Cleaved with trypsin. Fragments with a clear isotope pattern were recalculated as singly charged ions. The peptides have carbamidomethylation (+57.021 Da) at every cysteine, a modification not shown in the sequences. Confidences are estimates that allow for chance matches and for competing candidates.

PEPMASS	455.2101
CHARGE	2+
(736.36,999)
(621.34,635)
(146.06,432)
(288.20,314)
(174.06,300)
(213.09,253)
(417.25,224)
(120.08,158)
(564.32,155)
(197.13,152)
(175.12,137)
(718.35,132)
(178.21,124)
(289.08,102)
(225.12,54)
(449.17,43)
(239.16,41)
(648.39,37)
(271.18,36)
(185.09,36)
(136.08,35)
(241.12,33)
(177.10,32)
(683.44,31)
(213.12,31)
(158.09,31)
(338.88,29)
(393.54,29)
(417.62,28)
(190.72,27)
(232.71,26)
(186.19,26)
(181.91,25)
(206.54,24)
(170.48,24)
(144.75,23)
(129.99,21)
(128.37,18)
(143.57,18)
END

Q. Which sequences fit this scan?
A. (+42.01)-MDGFEIR (99%)

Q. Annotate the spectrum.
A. y1+ at 175.12; y2+ at 288.20; y3+ at 417.25; y4+ at 564.32; y5+ at 621.34; y6+ at 736.36; b1+ at 174.06; b2+ at 289.08; y1-NH3+ at 158.09; y2-NH3+ at 271.18; y6-H2O+ at 718.35; a1+ at 146.06; internal-DGFE at 449.17; F immonium at 120.08